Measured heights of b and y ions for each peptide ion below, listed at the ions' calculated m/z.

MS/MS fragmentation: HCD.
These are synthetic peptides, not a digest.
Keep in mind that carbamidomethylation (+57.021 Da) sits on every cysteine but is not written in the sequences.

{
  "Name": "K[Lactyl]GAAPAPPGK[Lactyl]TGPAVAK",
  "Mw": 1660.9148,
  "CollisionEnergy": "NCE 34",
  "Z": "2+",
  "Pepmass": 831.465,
  "peak_mz": [1094.62, 329.18, 1262.71, 547.81, 400.22, 997.57, 258.14, 568.31, 1165.66, 643.38, 900.51, 497.27, 218.15, 542.33, 499.29, 631.86, 485.31, 147.11, 1333.75, 667.38, 317.22, 1404.78, 843.49, 665.36, 583.33],
  "y": [100, 95, 51, 49, 27, 18, 17, 10, 9, 8, 8, 8, 7, 7, 6, 5, 5, 5, 4, 2, 2, 2, 1, 1, 1],
  "ann": ["y11", "b3", "y13", "y11 2+", "b4", "y10", "b2", "b6", "y12", "y7", "y9", "b5", "y2", "y6", "y10 2+", "y13 2+", "y5", "y1", "y14", "y14 2+", "y3", "y15", "y8", "b7", "y12 2+"]
}

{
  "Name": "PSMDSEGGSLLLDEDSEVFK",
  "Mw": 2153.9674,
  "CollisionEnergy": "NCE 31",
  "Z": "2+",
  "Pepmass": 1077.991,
  "peak_mz": [431.16, 968.42, 1081.50, 1508.75, 853.39, 393.25, 294.18, 1194.59, 609.32, 147.11, 185.09, 1451.73, 316.13, 1394.70, 1074.48, 1307.67, 1637.79, 724.35, 1724.82, 704.26, 1187.56, 522.29, 848.31, 961.39, 647.23, 518.19, 1302.59, 985.95, 761.28, 1839.85, 726.37, 819.40],
  "y": [100, 59, 56, 43, 43, 43, 42, 41, 41, 39, 36, 33, 32, 30, 28, 28, 19, 19, 19, 15, 15, 14, 13, 13, 13, 11, 9, 9, 6, 5, 2, 2],
  "ann": ["b4", "y8", "y9", "y14", "y7", "y3", "y2", "y10", "y5", "y1", "b2", "y13", "b3", "y12", "b11", "y11", "y15", "y6", "y16", "b7", "b12", "y4", "b9", "b10", "b6", "b5", "b13", "y18 2+", "b8", "y17", "y13 2+", "y15 2+"]
}

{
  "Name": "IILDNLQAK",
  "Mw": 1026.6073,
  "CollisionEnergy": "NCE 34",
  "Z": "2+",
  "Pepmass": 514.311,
  "peak_mz": [801.45, 688.36, 227.18, 573.34, 147.11, 346.21, 914.53, 218.15, 459.29],
  "y": [100, 28, 24, 20, 12, 10, 9, 8, 6],
  "ann": ["y7", "y6", "b2", "y5", "y1", "y3", "y8", "y2", "y4"]
}

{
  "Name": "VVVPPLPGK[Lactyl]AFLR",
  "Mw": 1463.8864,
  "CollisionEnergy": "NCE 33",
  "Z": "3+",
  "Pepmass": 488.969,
  "peak_mz": [860.50, 430.75, 763.45, 199.14, 506.31, 175.12, 584.35, 1070.64, 435.27, 492.32, 395.27, 706.42, 288.20, 298.21],
  "y": [100, 61, 50, 34, 28, 25, 25, 20, 16, 14, 14, 12, 10, 8],
  "ann": ["y7", "y7 2+", "y6", "b2", "y4", "y1", "y10 2+", "y9", "y3", "b5", "b4", "y5", "y2", "b3"]
}

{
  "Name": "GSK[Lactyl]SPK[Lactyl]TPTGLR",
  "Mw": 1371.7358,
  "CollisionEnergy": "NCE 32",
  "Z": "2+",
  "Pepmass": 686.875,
  "peak_mz": [941.54, 1028.57, 471.27, 543.32, 644.37, 345.18, 432.21, 175.12, 844.49, 345.22, 514.79, 658.36, 288.20, 614.85, 529.26, 365.19, 446.27, 1228.69, 145.06, 543.28],
  "y": [100, 54, 50, 39, 21, 19, 19, 17, 6, 5, 5, 3, 3, 2, 2, 2, 1, 1, 1, 1],
  "ann": ["y8", "y9", "y8 2+", "y5", "y6", "b3", "b4", "y1", "y7", "y3", "y9 2+", "y11 2+", "y2", "y10 2+", "b5", "b6 2+", "y4", "y10", "b2", "b10 2+"]
}

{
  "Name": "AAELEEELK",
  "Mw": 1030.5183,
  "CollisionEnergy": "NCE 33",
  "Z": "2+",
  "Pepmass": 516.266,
  "peak_mz": [760.41, 143.08, 889.45, 647.32, 272.12, 147.11, 260.20, 518.28, 960.49, 389.24, 380.71],
  "y": [100, 92, 86, 74, 41, 39, 35, 35, 18, 17, 4],
  "ann": ["y6", "b2", "y7", "y5", "b3", "y1", "y2", "y4", "y8", "y3", "y6 2+"]
}

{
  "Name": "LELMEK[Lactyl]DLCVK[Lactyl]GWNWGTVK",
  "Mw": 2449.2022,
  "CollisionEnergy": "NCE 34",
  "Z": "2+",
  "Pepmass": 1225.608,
  "peak_mz": [243.13, 947.47, 356.22, 1147.59, 590.33, 704.37, 931.44, 890.45, 147.11, 404.25, 1246.66, 816.42, 347.23],
  "y": [100, 89, 58, 55, 47, 44, 37, 34, 27, 26, 26, 15, 12],
  "ann": ["b2", "y8", "b3", "y9", "y5", "y6", "b7", "y7", "y1", "y4", "y10", "b6", "y3"]
}

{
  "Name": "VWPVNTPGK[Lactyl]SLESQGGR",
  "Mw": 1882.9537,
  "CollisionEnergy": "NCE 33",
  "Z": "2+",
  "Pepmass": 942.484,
  "peak_mz": [1187.60, 1402.69, 1598.81, 594.30, 799.91, 1288.65, 286.15, 833.41, 504.25, 1090.55, 175.12, 1501.76, 746.38, 383.21, 633.30, 1033.53, 289.16, 892.95, 644.83, 417.22, 697.37],
  "y": [100, 29, 26, 18, 16, 15, 14, 13, 11, 9, 7, 7, 5, 4, 4, 4, 4, 3, 2, 2, 1],
  "ann": ["y11", "y13", "y15", "y11 2+", "y15 2+", "y12", "b2", "y8", "y5", "y10", "y1", "y14", "y7", "b3", "y6", "y9", "y3", "y16 2+", "y12 2+", "y4", "b6"]
}

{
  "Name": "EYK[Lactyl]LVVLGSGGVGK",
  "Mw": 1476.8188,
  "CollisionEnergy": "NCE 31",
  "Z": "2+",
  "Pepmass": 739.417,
  "peak_mz": [773.45, 561.30, 493.23, 872.52, 147.11, 674.38, 985.60, 417.25, 204.13, 303.20, 504.28, 360.22, 804.45, 1185.72, 606.31, 293.11],
  "y": [100, 92, 85, 69, 67, 53, 50, 38, 30, 26, 15, 12, 9, 7, 6, 4],
  "ann": ["y9", "y7", "b3", "y10", "y1", "y8", "y11", "y5", "y2", "y3", "y6", "y4", "b6", "y12", "b4", "b2"]
}

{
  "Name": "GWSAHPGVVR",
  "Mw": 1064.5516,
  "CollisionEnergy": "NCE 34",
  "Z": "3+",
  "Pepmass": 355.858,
  "peak_mz": [527.33, 175.12, 430.28, 264.17, 332.70, 244.11, 664.39, 274.19, 373.26, 411.73, 735.43, 822.46],
  "y": [100, 33, 19, 9, 6, 6, 4, 3, 3, 2, 1, 1],
  "ann": ["y5", "y1", "y4", "y5 2+", "y6 2+", "b2", "y6", "y2", "y3", "y8 2+", "y7", "y8"]
}

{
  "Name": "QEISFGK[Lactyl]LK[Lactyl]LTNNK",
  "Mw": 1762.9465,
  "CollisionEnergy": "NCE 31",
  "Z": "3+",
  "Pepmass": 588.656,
  "peak_mz": [589.33, 588.32, 147.11, 789.45, 476.25, 261.16, 131.08, 902.53, 375.20, 258.11, 458.22, 371.19, 862.43, 551.83, 975.51, 295.17, 395.23, 695.38, 1175.63, 752.41, 451.77, 1102.65, 1159.67, 188.10],
  "y": [100, 65, 16, 11, 9, 6, 6, 5, 4, 4, 3, 2, 2, 2, 1, 1, 1, 1, 1, 1, 1, 1, 1, 1],
  "ann": ["y5", "b9 2+", "y1", "y6", "y4", "y2", "y2 2+", "y7", "y3", "b2", "b4", "b3", "b7", "y8 2+", "b8", "y5 2+", "y6 2+", "b11 2+", "b9", "b12 2+", "y7 2+", "y8", "y9", "y3 2+"]
}

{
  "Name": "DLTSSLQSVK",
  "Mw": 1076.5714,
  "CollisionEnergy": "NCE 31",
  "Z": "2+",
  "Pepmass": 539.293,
  "peak_mz": [229.12, 147.11, 849.47, 748.42, 330.17, 661.39, 617.31, 425.24, 333.21, 461.27, 745.37, 574.36, 832.40, 287.68],
  "y": [100, 77, 68, 62, 41, 14, 13, 11, 10, 10, 9, 8, 5, 1],
  "ann": ["b2", "y1", "y8", "y7", "b3", "y6", "b6", "y8 2+", "y3", "y4", "b7", "y5", "b8", "y5 2+"]
}